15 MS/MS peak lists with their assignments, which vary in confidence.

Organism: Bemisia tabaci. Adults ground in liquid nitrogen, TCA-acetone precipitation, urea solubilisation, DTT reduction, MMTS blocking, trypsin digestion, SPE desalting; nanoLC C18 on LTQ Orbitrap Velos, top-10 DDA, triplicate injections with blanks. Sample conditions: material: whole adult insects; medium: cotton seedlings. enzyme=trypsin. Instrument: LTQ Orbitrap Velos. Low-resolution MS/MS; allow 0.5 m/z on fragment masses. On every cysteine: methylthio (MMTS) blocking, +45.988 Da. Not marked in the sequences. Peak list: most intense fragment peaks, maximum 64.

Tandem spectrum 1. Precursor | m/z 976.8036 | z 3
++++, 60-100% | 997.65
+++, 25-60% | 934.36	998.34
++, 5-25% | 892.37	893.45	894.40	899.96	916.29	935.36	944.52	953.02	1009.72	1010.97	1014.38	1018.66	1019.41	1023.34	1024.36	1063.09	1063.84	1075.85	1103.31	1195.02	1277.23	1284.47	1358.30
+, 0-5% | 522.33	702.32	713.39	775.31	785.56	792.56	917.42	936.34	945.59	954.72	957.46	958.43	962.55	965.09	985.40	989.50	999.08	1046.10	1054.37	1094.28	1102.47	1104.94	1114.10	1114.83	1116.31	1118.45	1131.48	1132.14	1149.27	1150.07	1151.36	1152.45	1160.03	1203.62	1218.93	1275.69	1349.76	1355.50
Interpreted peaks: 522.33 (y4), 892.37 (y7), 1023.34 (y8), 1151.36 (y9), 1355.50 (y11), 997.65 (y17++), 1063.09 (y18++), 1358.30 (y24++), 702.32 (b7), 934.36 (b9), 1018.66 (b19++), 916.29 (b9-H2O), 893.45 (y7 isotope), 917.42 (b9-H2O isotope), 935.36 (b9 isotope), 1024.36 (y8 isotope), 1152.45 (y9 isotope)
Potential peptides:
1) VICPTAATMPVTLNNGFQMPSWFDLK picked at isotope +1 0.75
2) VICPTAATMPVTLNN[Deamidated]GFQMPSWFDLK 0.10
3) something else 0.15

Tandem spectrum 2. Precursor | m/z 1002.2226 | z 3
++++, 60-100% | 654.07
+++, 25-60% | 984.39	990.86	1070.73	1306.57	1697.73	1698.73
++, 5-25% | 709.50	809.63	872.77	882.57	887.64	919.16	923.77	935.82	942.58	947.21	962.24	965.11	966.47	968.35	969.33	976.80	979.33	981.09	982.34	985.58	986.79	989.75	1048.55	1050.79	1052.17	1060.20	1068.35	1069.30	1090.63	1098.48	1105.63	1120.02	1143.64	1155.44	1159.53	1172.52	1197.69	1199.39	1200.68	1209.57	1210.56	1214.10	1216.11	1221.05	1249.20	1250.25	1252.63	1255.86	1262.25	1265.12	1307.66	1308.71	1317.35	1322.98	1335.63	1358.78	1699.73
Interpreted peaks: 1209.57 (y11), 1306.57 (y12), 654.07 (y12++), 1098.48 (y20++), 1197.69 (y22++), 709.50 (b8), 1697.73 (b17), 1322.98 (b26++), 1210.56 (y11 isotope), 1307.66 (y12 isotope), 1698.73 (b17 isotope)
Potential peptides:
1) VVAVIGAVVDVQFDGDLPPILNALEVANR picked at isotope +1 0.25
2) VVAVIGAVVDVQ[Deamidated]FDGDLPPILNALEVANR 0.15
3) VVAVIGAVVDVQFDGDLPPILN[Deamidated]ALEVANR 0.10
4) something else 0.50

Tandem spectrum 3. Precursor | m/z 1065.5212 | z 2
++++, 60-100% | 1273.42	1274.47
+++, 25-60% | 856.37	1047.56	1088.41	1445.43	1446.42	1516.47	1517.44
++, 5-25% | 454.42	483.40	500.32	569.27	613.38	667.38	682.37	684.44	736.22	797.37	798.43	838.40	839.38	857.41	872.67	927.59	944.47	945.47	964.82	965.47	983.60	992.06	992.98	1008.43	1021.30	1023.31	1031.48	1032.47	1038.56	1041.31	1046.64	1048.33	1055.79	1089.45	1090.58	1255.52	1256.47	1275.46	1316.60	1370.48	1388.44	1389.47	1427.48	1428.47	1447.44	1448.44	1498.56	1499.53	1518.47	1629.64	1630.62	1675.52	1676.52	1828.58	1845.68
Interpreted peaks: 569.27 (y5), 682.37 (y6), 797.37 (y7), 944.47 (y8), 1031.48 (y9), 1088.41 (y10), 1273.42 (y12), 1388.44 (y13), 1445.43 (y14), 1516.47 (y15), 1629.64 (y16), 964.82 (y19++), 1008.43 (y20++), 500.32 (b5), 613.38 (b6), 684.44 (b7), 856.37 (b9), 1041.31 (b11), 1675.52 (b17), 1845.68 (b19), 992.06 (b20++), 1255.52 (y12-H2O), 1370.48 (y13-H2O), 1427.48 (y14-H2O), 1498.56 (y15-H2O), 667.38 (b7-NH3), 838.40 (b9-H2O), 839.38 (b9-NH3), 1023.31 (b11-H2O), 1828.58 (b19-NH3), 1055.79 (precursor-H2O++), 798.43 (y7 isotope), 857.41 (b9 isotope), 945.47 (y8 isotope), 1089.45 (y10 isotope), 1274.47 (y12 isotope), 1389.47 (y13 isotope), 1428.47 (y14-H2O isotope), 1446.42 (y14 isotope), 1517.44 (y15 isotope), 1630.62 (y16 isotope), 1676.52 (b17 isotope)
Potential peptides:
1) ISGQNLAGN[Deamidated]GQGSFDLDAVHK picked at isotope +1 0.90

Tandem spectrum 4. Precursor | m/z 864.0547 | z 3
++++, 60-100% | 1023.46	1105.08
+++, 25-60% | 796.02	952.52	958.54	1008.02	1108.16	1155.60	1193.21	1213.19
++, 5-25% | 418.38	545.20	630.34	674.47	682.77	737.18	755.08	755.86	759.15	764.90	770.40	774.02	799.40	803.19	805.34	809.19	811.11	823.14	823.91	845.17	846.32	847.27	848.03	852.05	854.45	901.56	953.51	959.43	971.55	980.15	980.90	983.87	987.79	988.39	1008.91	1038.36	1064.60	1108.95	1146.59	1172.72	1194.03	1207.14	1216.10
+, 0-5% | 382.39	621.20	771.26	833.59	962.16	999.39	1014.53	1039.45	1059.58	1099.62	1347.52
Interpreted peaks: 545.20 (y4), 833.59 (y15++), 1172.72 (y20++), 1038.36 (b8), 845.17 (b14++), 952.52 (b16++), 988.39 (b17++), 1023.46 (b18++), 1105.08 (b19++), 737.18 (b19+++), 1155.60 (b20++), 1213.19 (b21++), 1014.53 (b18-H2O++), 1146.59 (b20-H2O++), 809.19 (b21+++ or b6-NH3)
Potential peptides:
1) MDYYRPVLVN[Deamidated]GNQHSQAAYTDF 0.75
2) MDYYRPVLVNGN[Deamidated]QHSQAAYTDF 0.10
3) MDYYRPVLVNGNQ[Deamidated]HSQAAYTDF 0.05
The fragments leave the site open.

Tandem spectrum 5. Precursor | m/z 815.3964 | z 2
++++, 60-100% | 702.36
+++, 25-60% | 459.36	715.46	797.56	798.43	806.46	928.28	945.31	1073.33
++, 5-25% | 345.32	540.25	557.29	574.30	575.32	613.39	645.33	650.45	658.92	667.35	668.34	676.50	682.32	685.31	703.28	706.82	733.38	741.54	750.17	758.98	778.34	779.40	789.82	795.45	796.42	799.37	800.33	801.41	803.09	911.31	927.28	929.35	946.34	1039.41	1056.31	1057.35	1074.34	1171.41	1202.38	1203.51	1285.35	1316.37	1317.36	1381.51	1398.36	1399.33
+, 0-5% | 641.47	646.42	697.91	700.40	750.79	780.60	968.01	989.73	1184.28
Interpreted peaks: 345.32 (y3), 459.36 (y4), 574.30 (y5), 645.33 (y6), 702.36 (y7), 945.31 (y9), 1073.33 (y10), 1202.38 (y11), 1316.37 (y12), 658.92 (y12++), 715.46 (y13++), 758.98 (y14++), 557.29 (b5), 685.31 (b6), 928.28 (b8), 1056.31 (b10), 1171.41 (b11), 1285.35 (b12), 1398.36 (b13), 800.33 (y8-NH3), 927.28 (y9-H2O), 1184.28 (y11-H2O), 540.25 (b5-NH3), 667.35 (b6-H2O), 668.34 (b6-NH3), 795.45 (b7-H2O), 796.42 (b7-NH3), 911.31 (b8-NH3), 1039.41 (b10-NH3), 1381.51 (b13-NH3), 806.46 (precursor-H2O++), 575.32 (y5 isotope), 646.42 (y6 isotope), 703.28 (y7 isotope), 801.41 (y8-NH3 isotope), 929.35 (b8 isotope), 946.34 (y9 isotope), 1057.35 (b10 isotope), 1074.34 (y10 isotope), 1203.51 (y11 isotope), 1317.36 (y12 isotope), 1399.33 (b13 isotope)
Potential peptides:
1) ISLNEQQN[Deamidated]GADNLGR 0.95

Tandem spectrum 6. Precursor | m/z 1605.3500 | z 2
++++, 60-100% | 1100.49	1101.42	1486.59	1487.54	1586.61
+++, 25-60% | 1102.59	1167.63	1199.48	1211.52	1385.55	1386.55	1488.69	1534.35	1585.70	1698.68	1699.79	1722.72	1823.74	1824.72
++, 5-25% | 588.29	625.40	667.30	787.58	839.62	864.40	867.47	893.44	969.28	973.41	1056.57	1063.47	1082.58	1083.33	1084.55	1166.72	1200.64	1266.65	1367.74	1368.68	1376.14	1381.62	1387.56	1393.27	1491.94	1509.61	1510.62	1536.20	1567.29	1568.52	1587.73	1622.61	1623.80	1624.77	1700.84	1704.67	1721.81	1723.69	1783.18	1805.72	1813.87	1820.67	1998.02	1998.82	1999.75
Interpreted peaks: 588.29 (y6), 1100.49 (y11), 1199.48 (y12), 1385.55 (y14), 1486.59 (y15), 1585.70 (y16), 1698.68 (y17), 1998.02 (y19), 1376.14 (y26++), 667.30 (b8), 1063.47 (b12), 1509.61 (b15), 1622.61 (b16), 1721.81 (b17), 1200.64 (y12 isotope), 1386.55 (y14 isotope), 1487.54 (y15 isotope), 1510.62 (b15 isotope), 1623.80 (b16 isotope), 1699.79 (y17 isotope)
Potential peptides:
1) AAGGAEPLPEGLFWLLVTGEVPTDAQVAALSK picked at isotope +2 0.90

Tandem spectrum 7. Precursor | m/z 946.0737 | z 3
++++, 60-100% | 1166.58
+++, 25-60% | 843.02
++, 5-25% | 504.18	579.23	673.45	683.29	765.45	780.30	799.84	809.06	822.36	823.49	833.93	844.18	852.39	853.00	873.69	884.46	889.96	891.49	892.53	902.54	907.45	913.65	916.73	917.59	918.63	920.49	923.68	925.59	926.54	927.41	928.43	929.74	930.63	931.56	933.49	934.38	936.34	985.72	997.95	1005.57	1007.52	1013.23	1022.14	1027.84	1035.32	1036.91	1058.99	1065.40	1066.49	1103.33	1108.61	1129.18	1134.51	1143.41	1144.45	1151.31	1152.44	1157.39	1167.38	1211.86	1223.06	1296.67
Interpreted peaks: 579.23 (y5), 765.45 (y6), 822.36 (y7), 1065.40 (y9), 843.02 (y14++), 907.45 (y15++), 1166.58 (y19++), 1223.06 (y20++), 504.18 (b4), 1151.31 (b9), 1007.52 (b16++), 1129.18 (b18++), 1296.67 (b21++), 1134.51 (b9-NH3), 823.49 (y7 isotope), 1066.49 (y9 isotope), 1152.44 (b9 isotope)
Potential peptides:
1) YNLLPEEYEPYEDDGWGWGDYPK picked at isotope +1 0.90

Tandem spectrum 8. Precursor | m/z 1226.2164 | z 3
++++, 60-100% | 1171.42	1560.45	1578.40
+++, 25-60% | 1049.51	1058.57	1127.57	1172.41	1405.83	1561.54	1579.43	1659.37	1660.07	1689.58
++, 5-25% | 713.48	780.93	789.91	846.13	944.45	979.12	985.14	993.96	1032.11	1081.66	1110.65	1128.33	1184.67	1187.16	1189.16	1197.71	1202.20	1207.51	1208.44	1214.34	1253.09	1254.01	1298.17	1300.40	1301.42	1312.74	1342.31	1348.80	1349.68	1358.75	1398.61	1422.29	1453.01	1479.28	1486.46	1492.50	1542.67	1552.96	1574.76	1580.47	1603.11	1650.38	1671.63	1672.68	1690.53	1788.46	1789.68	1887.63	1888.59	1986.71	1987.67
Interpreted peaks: 846.13 (y8), 1171.42 (y11), 1300.40 (y12), 1560.45 (y14), 1689.58 (y15), 1049.51 (y19++), 1127.57 (y20++), 1405.83 (y25++), 1479.28 (y26++), 1552.96 (y27++), 979.12 (b8), 1422.29 (b12), 1578.40 (b13), 1887.63 (b16), 944.45 (b16++), 1986.71 (b17), 993.96 (b17++), 1058.57 (b18++), 1253.09 (b21++), 1603.11 (b28++), 1659.37 (b29++), 1671.63 (y15-H2O), 789.91 (b13++ or y21+++), 1172.41 (y11 isotope), 1561.54 (y14 isotope), 1579.43 (b13 isotope), 1690.53 (y15 isotope), 1888.59 (b16 isotope), 1987.67 (b17 isotope)
Potential peptides:
1) CSEGCFFITNDLRPVIVEPYEPIDDSDGLPDK picked at isotope +1 0.80
2) CSEGCFFITNDLR[Deamidated]PVIVEPYEPIDDSDGLPDK 0.10
The 1 Da shift has two readings: isotope or deamidation.

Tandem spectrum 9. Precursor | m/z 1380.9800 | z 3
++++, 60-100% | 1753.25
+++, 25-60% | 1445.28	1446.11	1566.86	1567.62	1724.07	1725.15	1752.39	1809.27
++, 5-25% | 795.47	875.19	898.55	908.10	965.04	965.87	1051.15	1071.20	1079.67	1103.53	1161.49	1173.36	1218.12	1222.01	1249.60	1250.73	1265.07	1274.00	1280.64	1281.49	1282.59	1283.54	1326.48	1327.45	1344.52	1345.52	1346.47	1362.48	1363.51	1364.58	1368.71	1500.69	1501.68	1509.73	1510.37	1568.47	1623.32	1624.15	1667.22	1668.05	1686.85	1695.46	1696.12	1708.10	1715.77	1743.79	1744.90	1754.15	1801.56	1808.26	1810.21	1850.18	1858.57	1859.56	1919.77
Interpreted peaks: 795.47 (y7), 1280.64 (y11), 965.04 (y16++), 1051.15 (y18++), 1079.67 (y19++), 1161.49 (y20++), 1218.12 (y21++), 1445.28 (y25++), 1509.73 (y26++), 1567.62 (y27++), 1624.15 (y28++), 1667.22 (y29++), 1696.12 (y30++), 1753.25 (y32++), 1809.27 (y33++), 1250.73 (b12), 1808.26 (b33++), 1500.69 (y26-H2O++), 1743.79 (y32-H2O++), 1103.53 (b11-H2O), 1282.59 (y22++ or y35+++)
Potential peptides:
1) FFQVLGGGSLN[Deamidated]ELPDENYGGDDQEFENKQDATVTLYK picked at isotope +2 0.45
2) FFQVLGGGSLNELPDENYGGDDQEFENKQDATVTLYK picked at isotope +3 0.40
3) FFQ[Deamidated]VLGGGSLNELPDENYGGDDQEFENKQDATVTLYK picked at isotope +2 0.05
4) something else 0.10
The 1 Da shift has two readings: isotope or deamidation.

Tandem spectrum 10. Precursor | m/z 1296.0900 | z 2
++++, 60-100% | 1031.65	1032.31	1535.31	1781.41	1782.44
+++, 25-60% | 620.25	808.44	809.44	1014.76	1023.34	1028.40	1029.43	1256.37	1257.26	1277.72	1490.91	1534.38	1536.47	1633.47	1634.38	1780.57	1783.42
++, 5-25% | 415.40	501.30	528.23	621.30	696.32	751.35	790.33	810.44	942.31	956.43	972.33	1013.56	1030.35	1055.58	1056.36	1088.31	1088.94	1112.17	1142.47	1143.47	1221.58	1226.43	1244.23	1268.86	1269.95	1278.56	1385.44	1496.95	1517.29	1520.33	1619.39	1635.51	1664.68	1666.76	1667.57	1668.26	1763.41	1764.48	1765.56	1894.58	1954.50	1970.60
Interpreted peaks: 620.25 (y6), 751.35 (y7), 808.44 (y8), 1028.40 (y10), 1142.47 (y11), 1256.37 (y12), 1385.44 (y13), 1534.38 (y14), 1633.47 (y15), 1780.57 (y16), 1031.65 (y19++), 528.23 (b4), 696.32 (b6), 956.43 (b8), 1055.58 (b9), 790.33 (y8-H2O), 621.30 (y6 isotope), 1143.47 (y11 isotope)
Potential peptides:
1) LWDIPAIFVCENNGYGMGTSAER picked at isotope +2 0.75
2) LWDIPAIFVCENN[Deamidated]GYGMGTSAER picked at isotope +1 0.15
3) LWDIPAIFVCEN[Deamidated]NGYGMGTSAER picked at isotope +1 0.05
The 1 Da shift has two readings: isotope or deamidation.

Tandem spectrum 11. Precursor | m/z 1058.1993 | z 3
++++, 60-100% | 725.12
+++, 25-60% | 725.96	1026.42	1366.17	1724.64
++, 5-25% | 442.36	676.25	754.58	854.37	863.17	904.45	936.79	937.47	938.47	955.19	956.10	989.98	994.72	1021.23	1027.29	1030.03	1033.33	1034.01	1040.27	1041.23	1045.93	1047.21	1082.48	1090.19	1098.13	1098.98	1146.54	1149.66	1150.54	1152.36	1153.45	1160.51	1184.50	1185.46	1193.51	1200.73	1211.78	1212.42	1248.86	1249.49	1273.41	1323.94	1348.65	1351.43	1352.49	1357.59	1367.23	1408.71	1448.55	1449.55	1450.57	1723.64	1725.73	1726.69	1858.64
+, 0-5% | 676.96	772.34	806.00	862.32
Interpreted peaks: 442.36 (y4), 676.96 (y11++), 1449.55 (y12), 725.12 (y12++), 994.72 (y17++), 1152.36 (y19++), 772.34 (b6), 1184.50 (b9), 754.58 (b12++), 1723.64 (b14), 862.32 (b14++), 1366.17 (b22++), 1026.42 (y8-NH3), 937.47 (y16-H2O++), 1357.59 (b22-NH3++ or b22-H2O++), 1027.29 (y8-NH3 isotope), 1450.57 (y12 isotope)
Potential peptides:
1) NMLAWRPWEPLLSEPPPN[Deamidated]QWTWPPTK 0.20
2) NMLAWRPWEPLLSEPPPNQ[Deamidated]WTWPPTK 0.10
3) something else 0.70
The fragments leave the site open.

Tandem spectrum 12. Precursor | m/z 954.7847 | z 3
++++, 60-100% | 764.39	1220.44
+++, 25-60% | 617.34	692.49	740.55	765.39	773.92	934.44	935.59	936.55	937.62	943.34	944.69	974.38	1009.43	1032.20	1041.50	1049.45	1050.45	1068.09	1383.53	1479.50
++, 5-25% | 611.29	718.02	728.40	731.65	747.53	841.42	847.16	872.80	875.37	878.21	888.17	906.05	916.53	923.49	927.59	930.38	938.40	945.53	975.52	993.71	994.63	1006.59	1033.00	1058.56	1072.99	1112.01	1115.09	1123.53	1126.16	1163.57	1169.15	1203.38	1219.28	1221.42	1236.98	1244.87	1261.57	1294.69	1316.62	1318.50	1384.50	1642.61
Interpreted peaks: 617.34 (y5), 764.39 (y6), 934.44 (y8), 1049.45 (y9), 1163.57 (y10), 1220.44 (y11), 1383.53 (y12), 692.49 (y12++), 773.92 (y13++), 888.17 (y15++), 944.69 (y16++), 1068.09 (y18++), 1169.15 (y20++), 1261.57 (y22++), 728.40 (b7), 875.37 (b8), 974.38 (b9), 1316.62 (b12), 1479.50 (b13), 740.55 (b13++), 1642.61 (b14), 1123.53 (b20++), 1244.87 (b22++), 1294.69 (b23++), 1203.38 (y11-NH3), 841.42 (b15-H2O++), 765.39 (y6 isotope), 975.52 (b9 isotope), 1050.45 (y9 isotope), 1221.42 (y11 isotope), 1384.50 (y12 isotope)
Potential peptides:
1) LVQANSDFVNNNYYGNN[Deamidated]GIFNEVQK 0.95

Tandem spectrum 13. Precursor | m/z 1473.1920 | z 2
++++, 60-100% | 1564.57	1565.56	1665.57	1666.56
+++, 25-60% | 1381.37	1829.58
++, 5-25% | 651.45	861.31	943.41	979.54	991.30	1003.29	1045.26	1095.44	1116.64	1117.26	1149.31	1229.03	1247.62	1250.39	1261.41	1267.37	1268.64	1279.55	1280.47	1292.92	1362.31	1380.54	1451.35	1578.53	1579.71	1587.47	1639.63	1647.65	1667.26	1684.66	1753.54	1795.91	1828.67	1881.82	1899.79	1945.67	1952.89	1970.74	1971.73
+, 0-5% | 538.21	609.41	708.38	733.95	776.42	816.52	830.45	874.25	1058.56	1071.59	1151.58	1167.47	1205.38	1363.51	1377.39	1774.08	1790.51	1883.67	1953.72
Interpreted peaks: 538.21 (y4), 943.41 (y7), 1381.37 (y11), 1565.56 (y13), 1829.58 (y15), 1971.73 (y17), 861.31 (b7), 1045.26 (b9), 1116.64 (b10), 1279.55 (b11), 1380.54 (b12), 1564.57 (b14), 1451.35 (y12-NH3), 1883.67 (y16-NH3), 1229.03 (y21-H2O++), 1261.41 (b11-H2O), 1362.31 (b12-H2O)
Potential peptides:
1) LIDEICQIAAYTPSSTYSQ[Deamidated]YIMPYK 0.60
2) LIDEICQIAAYTPSSTYSQYIMPYK picked at isotope +1 0.15
3) something else 0.25

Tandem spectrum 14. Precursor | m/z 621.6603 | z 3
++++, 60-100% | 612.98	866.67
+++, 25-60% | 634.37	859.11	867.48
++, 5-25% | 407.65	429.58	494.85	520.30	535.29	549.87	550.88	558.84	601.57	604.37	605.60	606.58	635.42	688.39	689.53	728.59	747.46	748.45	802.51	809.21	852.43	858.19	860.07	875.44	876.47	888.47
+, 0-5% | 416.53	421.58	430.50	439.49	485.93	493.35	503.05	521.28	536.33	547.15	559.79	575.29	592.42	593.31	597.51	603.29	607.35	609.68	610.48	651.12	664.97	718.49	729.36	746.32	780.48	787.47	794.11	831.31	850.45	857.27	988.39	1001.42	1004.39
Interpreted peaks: 535.29 (y4), 634.37 (y5), 747.46 (y6), 875.44 (y7), 780.48 (y13++), 809.21 (y14++), 866.67 (y15++), 547.15 (b5), 746.32 (b7), 988.39 (b9), 494.85 (b9++), 558.84 (b10++), 859.11 (b15++), 536.33 (y4 isotope), 635.42 (y5 isotope), 748.45 (y6 isotope), 876.47 (y7 isotope)
Potential peptides:
1) MN[Deamidated]GDKAQIEQIVQFLK 0.95

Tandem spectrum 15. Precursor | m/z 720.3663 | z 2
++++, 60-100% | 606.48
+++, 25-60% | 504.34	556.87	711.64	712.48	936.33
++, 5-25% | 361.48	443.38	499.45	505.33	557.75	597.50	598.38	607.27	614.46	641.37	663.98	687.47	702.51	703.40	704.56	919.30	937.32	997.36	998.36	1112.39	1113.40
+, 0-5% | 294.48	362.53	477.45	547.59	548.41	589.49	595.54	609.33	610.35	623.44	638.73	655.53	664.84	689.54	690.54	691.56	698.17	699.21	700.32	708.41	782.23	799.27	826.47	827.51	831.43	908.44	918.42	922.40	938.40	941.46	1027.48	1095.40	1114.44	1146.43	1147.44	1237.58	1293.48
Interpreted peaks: 504.34 (y4), 641.37 (y5), 826.47 (y7), 997.36 (y9), 499.45 (y9++), 1112.39 (y10), 556.87 (y10++), 606.48 (y11++), 663.98 (y12++), 443.38 (b4), 614.46 (b6), 799.27 (b8), 936.33 (b9), 1146.43 (b11), 1293.48 (b12), 623.44 (y5-H2O), 782.23 (b8-NH3), 918.42 (b9-H2O), 919.30 (b9-NH3), 908.44 (a9), 711.64 (precursor-H2O++), 505.33 (y4 isotope), 937.32 (b9 isotope), 998.36 (y9 isotope), 1113.40 (y10 isotope), 1147.44 (b11 isotope)
Potential peptides:
1) IDVN[Deamidated]GNNAHPLFK 0.85
2) IDVNGN[Deamidated]NAHPLFK 0.10
The fragments leave the site open.